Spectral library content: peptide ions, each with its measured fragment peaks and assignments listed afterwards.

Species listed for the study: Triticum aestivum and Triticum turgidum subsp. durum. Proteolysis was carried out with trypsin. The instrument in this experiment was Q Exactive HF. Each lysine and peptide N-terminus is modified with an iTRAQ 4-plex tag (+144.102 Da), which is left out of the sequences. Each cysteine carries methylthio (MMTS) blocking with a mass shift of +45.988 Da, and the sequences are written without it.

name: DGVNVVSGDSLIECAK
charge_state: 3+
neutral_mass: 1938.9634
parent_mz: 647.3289
mz: [101.070, 102.055, 104.053, 110.071, 120.080, 129.101, 129.360, 130.065, 136.075, 139.382, 145.109, 163.120, 175.119, 186.086, 197.128, 198.159, 199.180, 202.559, 209.821, 209.850, 217.004, 231.214, 243.134, 291.213, 339.144, 351.143, 362.250, 404.298, 416.223, 444.292, 449.284, 495.139, 511.245, 517.382, 518.255, 530.266, 547.302, 580.230, 601.343, 622.280, 629.337, 640.287, 677.281, 710.368, 724.260, 728.403, 753.370, 754.362, 768.401, 852.330, 853.312, 904.401, 966.394, 987.479, 1033.467, 1056.512, 1074.505, 1151.436, 1523.129]
int: [6, 8, 10, 14, 15, 5, 5, 6, 11, 4, 24, 8, 18, 6, 5, 4, 6, 5, 5, 9, 5, 95, 7, 62, 10, 6, 24, 21, 8, 10, 6, 5, 41, 10, 9, 50, 18, 9, 7, 10, 62, 47, 100, 13, 17, 28, 22, 8, 11, 8, 72, 12, 10, 10, 12, 27, 16, 10, 12]
annotation: [null, "Imm-E", null, null, null, null, null, null, null, null, "whole tag", null, null, null, null, null, null, null, null, null, null, null, null, "y1", null, null, "y2", null, "b3", null, null, null, "y3", null, null, "b4", null, null, "a5", "y4-H2O", "b5", "y4", null, null, null, "b6", "y5", "y13-NH3++", null, null, null, null, null, "b9", null, null, "b10", null, null]
Assignment confidence: very strong

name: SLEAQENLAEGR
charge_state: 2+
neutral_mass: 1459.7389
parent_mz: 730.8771
mz: [136.074, 145.109, 175.119, 198.058, 227.213, 231.214, 232.140, 233.220, 259.153, 287.037, 338.180, 345.221, 474.265, 545.304, 580.120, 659.340, 699.325, 721.868, 788.382, 916.446, 987.474, 1116.526, 1229.603, 1252.513, 1316.629, 1396.628, 1459.745, 1460.748]
int: [11, 18, 16, 7, 39, 55, 31, 82, 9, 6, 62, 7, 19, 14, 7, 13, 1, 8, 10, 15, 38, 17, 19, 14, 82, 25, 86, 100]
annotation: [null, "whole tag", "y1", null, null, null, "b1", null, null, null, null, "b2", "b3", "b4", null, "y6", null, "p-H2O++", "y7", "b7", "y9", "y10", "b10", null, null, null, null, null]
Assignment confidence: very strong

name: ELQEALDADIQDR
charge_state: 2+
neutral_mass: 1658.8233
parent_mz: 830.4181
mz: [101.071, 102.054, 103.801, 110.071, 112.087, 120.081, 136.075, 145.109, 175.118, 185.092, 186.088, 195.076, 197.129, 212.913, 213.087, 226.118, 231.214, 240.096, 246.158, 257.123, 258.195, 272.171, 274.152, 303.146, 354.171, 368.157, 387.234, 437.203, 444.184, 449.239, 457.249, 515.297, 520.236, 531.286, 538.249, 585.310, 604.292, 644.337, 688.323, 713.367, 715.373, 717.347, 832.369, 841.438, 943.480, 945.453, 952.446, 969.485, 1016.490, 1055.590, 1083.502, 1097.545, 1129.520, 1145.540, 1260.612, 1273.599, 1274.615, 1386.669, 1515.748, 1641.810, 1659.839]
int: [3, 3, 2, 2, 2, 2, 3, 7, 14, 8, 2, 2, 6, 2, 2, 4, 17, 3, 3, 3, 3, 2, 9, 3, 5, 2, 4, 4, 2, 6, 28, 6, 3, 9, 9, 4, 3, 5, 3, 6, 6, 7, 3, 3, 7, 3, 3, 10, 6, 5, 3, 3, 3, 8, 5, 5, 5, 8, 8, 9, 100]
annotation: ["Imm-Q", "Imm-E", null, null, "Imm-R-NH3", null, null, "whole tag", "y1", null, null, null, null, null, null, null, null, null, "a1", null, null, null, "b1", null, null, null, "b2", null, null, null, null, "b3", null, "y4", null, null, null, "b4", null, null, "b5", "y6", "y7", null, "b7", "y8", null, null, "y9", null, null, null, null, "y10", null, "y11", null, "y12", null, null, null]
Assignment confidence: very strong